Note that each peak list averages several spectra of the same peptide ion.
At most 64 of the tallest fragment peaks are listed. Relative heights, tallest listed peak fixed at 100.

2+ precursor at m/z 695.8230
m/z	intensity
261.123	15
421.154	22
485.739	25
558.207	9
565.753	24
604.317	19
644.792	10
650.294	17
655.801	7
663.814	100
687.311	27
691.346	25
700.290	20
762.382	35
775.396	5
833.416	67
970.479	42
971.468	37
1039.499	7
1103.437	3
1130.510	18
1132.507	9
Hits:
- M(+15.99)LC(+57.02)HAASQMGIR [very strong]
Calculated monoisotopic mass: 1389.6315 Da
Backbone bonds with an ion: 7 of 11
Residues whose order the peaks leave open: M1-L2, Q8-G10, I11-R12
Ion assignments: 261.123 -> b2, 421.154 -> b3, 485.739 -> y9²⁺, 558.207 -> b4, 565.753 -> y10²⁺, 604.317 -> y5, 663.814 -> precursor-CH4SO²⁺, 687.311 -> precursor-NH3²⁺, 691.346 -> y6, 700.290 -> b6, 762.382 -> y7, 833.416 -> y8, 970.479 -> y9, 971.468 -> y9 iso1, 1103.437 -> b10, 1130.510 -> y10

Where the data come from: Sample origin: Zea mays. Fragmentation was carried out by CID.